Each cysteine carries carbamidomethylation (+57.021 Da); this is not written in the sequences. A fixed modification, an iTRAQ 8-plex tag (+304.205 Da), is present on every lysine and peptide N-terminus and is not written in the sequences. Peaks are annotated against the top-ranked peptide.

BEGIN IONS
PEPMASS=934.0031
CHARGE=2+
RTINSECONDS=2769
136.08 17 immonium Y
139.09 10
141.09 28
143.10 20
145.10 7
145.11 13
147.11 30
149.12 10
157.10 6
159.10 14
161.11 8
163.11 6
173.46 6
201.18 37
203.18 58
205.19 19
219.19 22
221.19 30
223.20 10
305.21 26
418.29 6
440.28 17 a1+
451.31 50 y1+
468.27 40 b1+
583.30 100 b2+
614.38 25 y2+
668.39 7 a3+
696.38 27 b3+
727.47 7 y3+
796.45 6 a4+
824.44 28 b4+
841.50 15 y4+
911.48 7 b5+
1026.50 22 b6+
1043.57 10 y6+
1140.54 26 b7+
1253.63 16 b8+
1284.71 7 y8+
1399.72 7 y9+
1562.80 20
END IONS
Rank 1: YDLQSDNLYK, 50% or YDLQSDNIYK, 50%
The sequence fits with Ile and with Leu.

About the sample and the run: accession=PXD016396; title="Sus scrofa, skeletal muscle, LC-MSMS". Derived from Sus scrofa domesticus. Weaned piglets were fed a control diet (1.31% lysine), a lysine-deficient diet (0.83%), or a lysine-deficient diet followed by rescue with the control level, to test whether satellite cells and the mTORC1 pathway mediate lysine-driven muscle growth. Longissimus dorsi muscle from day 28 was analysed by 8-plex iTRAQ proteomics, with the three diet groups multiplexed in each run. Recorded for this sample: run type: fraction series; strain: Duroc x Landrace x Large White crossbred; material: longissimus dorsi skeletal muscle; multiplexed diets: control (1.31% lysine), lysine deficiency (0.83% lysine), lysine rescue, pooled reference; fraction: 10. Peptides were produced with trypsin as the protease. Instrument: Orbitrap Fusion (fragmentation by HCD).